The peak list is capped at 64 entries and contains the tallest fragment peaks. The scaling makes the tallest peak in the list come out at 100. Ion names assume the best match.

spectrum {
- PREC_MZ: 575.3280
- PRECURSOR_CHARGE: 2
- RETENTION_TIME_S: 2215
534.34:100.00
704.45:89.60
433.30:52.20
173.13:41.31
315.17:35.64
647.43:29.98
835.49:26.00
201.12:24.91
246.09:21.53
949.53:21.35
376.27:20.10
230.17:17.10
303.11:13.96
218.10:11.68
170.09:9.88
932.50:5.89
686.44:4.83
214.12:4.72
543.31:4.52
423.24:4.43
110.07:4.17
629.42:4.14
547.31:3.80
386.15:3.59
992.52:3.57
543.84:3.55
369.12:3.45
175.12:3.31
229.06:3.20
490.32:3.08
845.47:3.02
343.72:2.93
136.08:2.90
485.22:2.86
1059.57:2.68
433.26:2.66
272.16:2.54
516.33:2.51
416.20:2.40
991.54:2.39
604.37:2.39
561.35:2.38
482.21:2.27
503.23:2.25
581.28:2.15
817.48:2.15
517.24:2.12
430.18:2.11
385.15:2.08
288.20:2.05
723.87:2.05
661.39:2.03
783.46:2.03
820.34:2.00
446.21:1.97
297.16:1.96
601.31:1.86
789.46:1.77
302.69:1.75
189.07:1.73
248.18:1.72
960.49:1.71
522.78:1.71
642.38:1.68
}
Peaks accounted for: 376.27 is y1; 433.30 is y2; 534.34 is y3; 647.43 is y4; 704.45 is y5; 835.49 is y6; 949.53 is y7; 201.12 is b2; 315.17 is b3; 446.21 is b4; 503.23 is b5; 516.33 is y3-H2O; 629.42 is y4-H2O; 686.44 is y5-H2O; 343.72 is y5-H2O^2; 817.48 is y6-H2O; 932.50 is y7-NH3; 297.16 is b3-H2O; 485.22 is b5-H2O; 173.13 is a2; 189.07 is int. MG; 214.12 is int. VN; 218.10 is int. NM-CO; 246.09 is int. NM; 272.16 is int. GLT; 303.11 is int. NMG; 416.20 is int. NMGL; 230.17 is intact tag
Best hit: TVNMGLTGK(+229.16) (confident)
Formula: C46[13C]4H89N12[15N]O15S; Calculated monoisotopic mass: 1148.6426 Da; Protein's organism: Felis catus; Order taken from the database: T1-V2

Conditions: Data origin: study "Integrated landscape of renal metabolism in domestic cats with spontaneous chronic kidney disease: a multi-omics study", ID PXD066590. The sample was prepared from Felis catus. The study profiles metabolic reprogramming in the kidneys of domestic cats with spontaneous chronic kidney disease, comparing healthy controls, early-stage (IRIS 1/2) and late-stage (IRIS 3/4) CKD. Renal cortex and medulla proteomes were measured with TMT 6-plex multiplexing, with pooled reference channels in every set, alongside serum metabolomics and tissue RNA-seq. Sample details: material: kidney cortex. Enzyme: trypsin. The spectra were recorded on Orbitrap Fusion Lumos.